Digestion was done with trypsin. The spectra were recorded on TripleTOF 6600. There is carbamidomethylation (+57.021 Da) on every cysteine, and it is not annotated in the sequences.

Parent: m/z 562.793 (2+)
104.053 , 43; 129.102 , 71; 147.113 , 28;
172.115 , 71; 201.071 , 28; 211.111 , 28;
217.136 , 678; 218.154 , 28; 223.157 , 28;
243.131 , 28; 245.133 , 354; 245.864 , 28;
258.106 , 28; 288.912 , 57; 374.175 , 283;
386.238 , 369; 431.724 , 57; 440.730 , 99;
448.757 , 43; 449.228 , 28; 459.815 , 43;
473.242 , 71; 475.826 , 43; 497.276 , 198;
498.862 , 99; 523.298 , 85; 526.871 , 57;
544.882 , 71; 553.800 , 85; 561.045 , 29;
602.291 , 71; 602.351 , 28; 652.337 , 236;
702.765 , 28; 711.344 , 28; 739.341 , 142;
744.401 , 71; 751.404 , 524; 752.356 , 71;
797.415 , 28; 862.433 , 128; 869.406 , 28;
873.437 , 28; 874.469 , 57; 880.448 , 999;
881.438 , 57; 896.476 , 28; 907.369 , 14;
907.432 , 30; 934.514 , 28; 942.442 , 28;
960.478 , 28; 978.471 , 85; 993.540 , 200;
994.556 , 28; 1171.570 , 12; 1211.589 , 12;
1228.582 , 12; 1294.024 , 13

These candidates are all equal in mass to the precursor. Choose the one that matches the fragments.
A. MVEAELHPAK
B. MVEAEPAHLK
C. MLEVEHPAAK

(C)
The matched b and y ions number 5 for A, 4 for B and 16 for C.

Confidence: 99%
Fragment matches: y1 = 147.113, y4 = 386.238, y5 = 523.298, y6 = 652.337, y7 = 751.404, y8 = 880.448, y8 2+ = 440.730, y9 = 993.540, y9 2+ = 497.276, b2 = 245.133, b3 = 374.175, b4 = 473.242, b5 = 602.291, b6 = 739.341, b8 = 907.432, b9 = 978.471, y1-H2O = 129.102, y8-H2O = 862.433, y8-H2O 2+ = 431.724, b9-H2O = 960.478, a2 = 217.136, a6 = 711.344, imm. M = 104.053